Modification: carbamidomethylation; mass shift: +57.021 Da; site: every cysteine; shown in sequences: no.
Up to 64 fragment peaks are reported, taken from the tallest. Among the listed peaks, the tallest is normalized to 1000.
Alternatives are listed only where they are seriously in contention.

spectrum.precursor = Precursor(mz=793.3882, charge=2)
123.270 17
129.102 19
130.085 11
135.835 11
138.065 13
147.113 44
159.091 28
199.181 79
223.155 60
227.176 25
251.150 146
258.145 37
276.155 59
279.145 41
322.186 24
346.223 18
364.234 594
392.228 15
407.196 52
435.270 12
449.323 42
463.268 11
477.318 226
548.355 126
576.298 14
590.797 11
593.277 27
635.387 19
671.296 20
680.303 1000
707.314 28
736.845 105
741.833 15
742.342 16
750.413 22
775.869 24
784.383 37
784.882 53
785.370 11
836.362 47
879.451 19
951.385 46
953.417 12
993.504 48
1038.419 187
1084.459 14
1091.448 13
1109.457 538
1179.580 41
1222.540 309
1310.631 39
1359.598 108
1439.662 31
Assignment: IIHIASDENWMEK
Est. probability: 0.99
Other contenders: -
Modifications: none
Chemical formula: C70H108N18O22S
Error: +0.8 ppm
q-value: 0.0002
Protein: Pre-mRNA-splicing factor cwf28 (cwf28, O43031)
Position in protein: 55-67
Order taken from the database: none
Annotation:
y1-H2O 129.102
y1-NH3 130.085
y1 147.113
imm W 159.091
a2 199.181
int(IH-CO) 223.155
b2 227.176
int(IH) 251.150
y2-H2O 258.145
y2 276.155
int(HIA) 322.186
b3-H2O 346.223
b3 364.234
y3 407.196
int(IHIA) 435.270
a4 449.323
b4 477.318
b5 548.355
y4 593.277
b6 635.387
y11-H2O++ 671.296
y11++ 680.303
y5 707.314
y12++ 736.845
b7 750.413
p-H2O++ 784.383
p-H2O++ 13C 784.882
y6 836.362
b8 879.451
y7 951.385
b9 993.504
y8 1038.419
y9-H2O 1091.448
y9 1109.457
b10 1179.580
y10 1222.540
y11 1359.598
b12 1439.662

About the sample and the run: Sample source (organism): Schizosaccharomyces pombe. Tandem affinity purification of Cwf28-TAP complexes; DTT reduction, iodoacetamide alkylation, overnight trypsin digestion, C18 microtip cleanup; nanoLC C18 60-min gradient on Orbitrap Elite, DDA Top15 HCD; technical duplicates; MaxQuant iBAQ. Conditions of this sample: strain: h- cwf28-TAP::KanMX4; genotype: Cwf28 C-terminally TAP-tagged; material: tandem affinity purification eluate from cells; treatment: bait: Cwf28-TAP; medium: YE + 5S, 32 °C; extract: tandem affinity purification, tryptic digest. Proteins were proteolysed with trypsin. The mass spectrometer used was LTQ Orbitrap Elite, with HCD as the fragmentation method.